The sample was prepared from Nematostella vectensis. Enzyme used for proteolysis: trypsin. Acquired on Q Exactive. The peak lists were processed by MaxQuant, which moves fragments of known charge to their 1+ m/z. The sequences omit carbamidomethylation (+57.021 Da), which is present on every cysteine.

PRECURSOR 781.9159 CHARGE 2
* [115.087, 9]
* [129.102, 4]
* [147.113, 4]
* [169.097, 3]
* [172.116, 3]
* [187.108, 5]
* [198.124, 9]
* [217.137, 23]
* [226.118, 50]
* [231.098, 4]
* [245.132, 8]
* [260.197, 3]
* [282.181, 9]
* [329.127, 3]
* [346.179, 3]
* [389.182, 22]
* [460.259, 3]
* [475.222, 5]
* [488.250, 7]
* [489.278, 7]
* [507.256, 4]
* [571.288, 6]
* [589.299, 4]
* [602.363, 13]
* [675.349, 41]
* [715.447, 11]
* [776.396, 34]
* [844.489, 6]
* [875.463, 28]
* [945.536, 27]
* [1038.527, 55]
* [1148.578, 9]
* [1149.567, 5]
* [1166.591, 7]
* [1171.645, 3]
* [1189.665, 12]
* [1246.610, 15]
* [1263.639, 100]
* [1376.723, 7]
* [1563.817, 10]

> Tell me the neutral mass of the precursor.
Neutral mass: 1561.817 Da; formula: (m/z − 1.00728) × 2.

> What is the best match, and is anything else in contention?
VSLPQYVTPACSIK, 99%

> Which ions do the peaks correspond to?
mz,ion
1263.639,y(11)
1038.527,y(9)
226.118,int. PQ
675.349,y(6)
776.396,y(7)
875.463,y(8)
389.182,int. PQY
1246.610,y(11)-NH3
1148.578,y(10)-H2O
198.124,int. PQ-CO
282.181,b(3)-H2O
1376.723,y(12)
488.250,int. PQYV
1166.591,y(10)
1149.567,y(10)-NH3
187.108,b(2)
147.113,y(1)
589.299,int. PQYVT
129.102,y(1)-H2O
507.256,y(4)
260.197,y(2)
169.097,b(2)-H2O
329.127,int. PAC